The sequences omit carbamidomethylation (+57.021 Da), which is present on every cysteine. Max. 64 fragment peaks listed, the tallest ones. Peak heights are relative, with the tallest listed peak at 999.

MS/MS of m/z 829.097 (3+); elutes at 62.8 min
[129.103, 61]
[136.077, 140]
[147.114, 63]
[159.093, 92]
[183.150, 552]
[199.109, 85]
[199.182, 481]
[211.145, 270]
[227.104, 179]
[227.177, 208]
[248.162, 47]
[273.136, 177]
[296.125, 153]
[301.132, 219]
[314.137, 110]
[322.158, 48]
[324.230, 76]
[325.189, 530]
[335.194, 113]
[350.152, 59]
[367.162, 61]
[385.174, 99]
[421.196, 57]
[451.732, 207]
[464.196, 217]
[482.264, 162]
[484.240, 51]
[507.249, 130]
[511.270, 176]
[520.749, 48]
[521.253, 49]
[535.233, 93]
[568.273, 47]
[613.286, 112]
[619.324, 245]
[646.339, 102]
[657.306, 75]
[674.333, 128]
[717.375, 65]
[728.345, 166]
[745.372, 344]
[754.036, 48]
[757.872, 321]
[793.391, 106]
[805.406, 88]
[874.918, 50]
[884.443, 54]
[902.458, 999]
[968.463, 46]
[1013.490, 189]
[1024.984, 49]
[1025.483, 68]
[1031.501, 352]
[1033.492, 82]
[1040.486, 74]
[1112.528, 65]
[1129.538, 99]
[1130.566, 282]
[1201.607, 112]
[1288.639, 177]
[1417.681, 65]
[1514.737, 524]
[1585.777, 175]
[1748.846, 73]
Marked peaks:
- 147.114: y1
- 248.162: y2
- 335.194: y3
- 482.264: y4
- 619.324: y5
- 805.406: y6
- 902.458: y7
- 451.732: y7²⁺
- 1031.501: y8
- 1130.566: y9
- 1201.607: y10
- 1288.639: y11
- 1417.681: y12
- 1514.737: y13
- 757.872: y13²⁺
- 1585.777: y14
- 793.391: y14²⁺
- 1748.846: y15
- 874.918: y15²⁺
- 1024.984: y17²⁺
- 227.177: b2
- 324.230: b3
- 129.103: y1-H2O
- 884.443: y7-H2O
- 1013.490: y8-H2O
- 507.249: y8-H2O²⁺
- 199.182: a2
- 183.150: int. LP-CO
- 199.109: int. PE-CO
- 211.145: int. LP
- 227.104: int. PE
- 273.136: int. NW-CO
- 296.125: int. PES-H2O
- 301.132: int. NW
- 314.137: int. PES
- 322.158: int. WY-CO
- 325.189: int. PIN
- 350.152: int. WY
- 385.174: int. APES
- 464.196: int. NWY
- 484.240: int. PESAV
- 511.270: int. PINW
- 535.233: int. NWYA
- 568.273: int. PWHF
- 613.286: int. PESAVE
- 674.333: int. PINWY
- 745.372: int. PINWYA
- 136.077: Y immonium
- 1025.483: y17²⁺ M+1
ID: LLPINWYAPESAVEPWHFSTK [good, 90%]
Mods: none
Molecular formula: C120H169N27O31
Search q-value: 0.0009
Neutral mass: 2484.269 Da
Order taken from the database: N5-W6

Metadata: Biological source: Trichoplusia ni. The sample: strain: High Five cells; material: purified recombinant human UBR4/KCMF1/CALM1 complex with copurified insect proteins; extract: HisTrap affinity and size-exclusion purification. Proteins were proteolysed with trypsin. These are HCD spectra acquired on Orbitrap Exploris 480.